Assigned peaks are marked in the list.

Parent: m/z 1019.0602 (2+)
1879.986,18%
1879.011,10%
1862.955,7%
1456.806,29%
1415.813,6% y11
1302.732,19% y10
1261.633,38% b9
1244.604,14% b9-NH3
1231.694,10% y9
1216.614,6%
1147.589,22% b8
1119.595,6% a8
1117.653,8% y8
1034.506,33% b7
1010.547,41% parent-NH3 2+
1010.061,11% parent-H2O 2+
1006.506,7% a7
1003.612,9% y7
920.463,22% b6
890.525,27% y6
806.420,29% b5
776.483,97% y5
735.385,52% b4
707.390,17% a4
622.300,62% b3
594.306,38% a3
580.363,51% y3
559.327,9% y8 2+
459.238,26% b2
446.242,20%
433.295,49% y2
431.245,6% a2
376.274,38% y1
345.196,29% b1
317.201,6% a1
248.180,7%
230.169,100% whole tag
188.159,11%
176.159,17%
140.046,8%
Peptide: [+229.1629]-DNYIANNLNPVFGK[+229.1629] - very strong
Mods: a TMT 6/10/11-plex tag on the N-terminus and a TMT 6/10/11-plex tag on K14
Theoretical neutral mass: 2036.1097 Da
Error: -1.9 ppm
Matched intensity: 87%
Bond coverage: 12 of 13
Source protein: C2 domain-containing protein (NEMVEDRAFT_v1g225466, A7TD10)
Observed mass: 2036.106 Da

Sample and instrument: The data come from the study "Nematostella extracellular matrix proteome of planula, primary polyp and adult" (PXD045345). This one is from Nematostella vectensis. Experimental condition: material: decellularized mesoglea (extracellular matrix). Peptides were produced with trypsin as the protease. Source instrument: Q Exactive.